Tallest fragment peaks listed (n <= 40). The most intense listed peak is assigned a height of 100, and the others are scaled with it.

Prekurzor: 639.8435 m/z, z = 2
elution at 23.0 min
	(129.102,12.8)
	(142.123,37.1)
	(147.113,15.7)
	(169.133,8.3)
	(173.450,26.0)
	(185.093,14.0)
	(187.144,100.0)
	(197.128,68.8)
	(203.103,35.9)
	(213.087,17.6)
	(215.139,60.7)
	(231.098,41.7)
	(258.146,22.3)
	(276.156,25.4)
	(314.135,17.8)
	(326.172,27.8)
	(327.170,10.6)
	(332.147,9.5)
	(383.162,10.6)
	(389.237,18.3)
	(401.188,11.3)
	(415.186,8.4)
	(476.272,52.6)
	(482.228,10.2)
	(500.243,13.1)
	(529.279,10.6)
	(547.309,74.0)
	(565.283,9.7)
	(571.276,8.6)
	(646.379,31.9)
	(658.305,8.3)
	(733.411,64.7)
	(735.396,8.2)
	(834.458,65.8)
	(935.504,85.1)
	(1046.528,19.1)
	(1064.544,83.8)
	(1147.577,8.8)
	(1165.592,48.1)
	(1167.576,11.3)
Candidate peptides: {"ITETTSVASIEK": "99%"}
PTMs: none
Calculated monoisotopic mass: 1277.6715 Da
Precursor error: +0.8 ppm
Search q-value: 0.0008
Protein's organism: Fusobacterium nucleatum
Precursor neutral mass: 1277.672 Da
Order taken from the database: none
Peak assignments: y1-H2O (129.102) | y1 (147.113) | internal-TT-H2O (185.093) | a2 (187.144) | b2-H2O (197.128) | internal-TT (203.103) | internal-TE-H2O (213.087) | b2 (215.139) | internal-TE (231.098) | y2-H2O (258.146) | y2 (276.156) | internal-TET-H2O (314.135) | b3-H2O (326.172) | internal-TET (332.147) | y3 (389.237) | y4 (476.272) | y5 (547.309) | y6 (646.379) | y7 (733.411) | y8 (834.458) | y9 (935.504) | y10-H2O (1046.528) | y10 (1064.544) | y11-H2O (1147.577) | y11 (1165.592)

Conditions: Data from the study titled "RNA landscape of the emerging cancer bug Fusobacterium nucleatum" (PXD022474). Species: Fusobacterium nucleatum subsp. nucleatum ATCC 23726. Experimental condition: strain: ATCC 23726. The sample was digested using trypsin. Mass spectrometer: Orbitrap Fusion. Fragmentation method: HCD.